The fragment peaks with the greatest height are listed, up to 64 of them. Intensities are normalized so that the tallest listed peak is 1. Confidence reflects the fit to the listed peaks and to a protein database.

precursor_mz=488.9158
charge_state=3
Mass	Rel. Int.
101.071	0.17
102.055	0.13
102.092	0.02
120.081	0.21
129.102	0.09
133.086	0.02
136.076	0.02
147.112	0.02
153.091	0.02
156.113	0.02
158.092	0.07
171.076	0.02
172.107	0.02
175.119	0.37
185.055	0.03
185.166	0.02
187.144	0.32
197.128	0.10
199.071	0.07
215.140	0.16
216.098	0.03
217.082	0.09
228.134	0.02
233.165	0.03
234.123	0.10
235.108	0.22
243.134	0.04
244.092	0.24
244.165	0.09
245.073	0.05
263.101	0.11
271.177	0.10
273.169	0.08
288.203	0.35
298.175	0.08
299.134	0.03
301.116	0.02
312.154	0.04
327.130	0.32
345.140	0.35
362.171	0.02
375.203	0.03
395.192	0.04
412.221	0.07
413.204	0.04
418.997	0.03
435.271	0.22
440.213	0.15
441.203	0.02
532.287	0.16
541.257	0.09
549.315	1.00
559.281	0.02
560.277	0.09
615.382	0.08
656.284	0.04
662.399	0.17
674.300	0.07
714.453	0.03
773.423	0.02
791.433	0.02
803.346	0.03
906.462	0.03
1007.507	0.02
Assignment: [Carbamidomethyl]-ADTLTDEINFLR
Certainty: fair, 75%
Interpreted peaks:
  101.071 a1
  102.055 immonium E
  120.081 immonium F
  158.092 y1-NH3
  175.119 y1
  187.144 int. TL-CO
  197.128 int. TL-H2O
  199.071 int. DT-H2O
  215.140 int. TL
  216.098 a2
  217.082 int. DT
  228.134 int. IN
  243.134 int. EI
  244.092 b2
  271.177 y2-NH3
  288.203 y2
  327.130 b3-H2O
  345.140 b3
  375.203 int. INF
  435.271 y3
  440.213 b4-H2O
  532.287 y4-NH3
  541.257 b5-H2O
  549.315 y4
  656.284 b6-H2O
  662.399 y5
  674.300 b6
  773.423 y6-H2O
  791.433 y6
  803.346 b7
  906.462 y7
  1007.507 y8

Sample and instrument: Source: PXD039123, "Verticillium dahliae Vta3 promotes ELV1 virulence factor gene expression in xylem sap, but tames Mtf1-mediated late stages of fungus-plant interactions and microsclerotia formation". This sample is of Verticillium dahliae JR2 origin. The study examines how the transcription factor Vta3 of the tomato wilt fungus Verticillium dahliae controls virulence genes and the regulator Mtf1. For proteomics, GFP-Trap pull-downs from the wild type, a free-GFP strain and a Vta3-GFP strain tested whether Mtf1 co-purifies with Vta3. Digestion protease: trypsin. Instrument of acquisition: Q Exactive HF. Processing: isotope clusters collapsed and converted to charge 1; other peaks left as measured.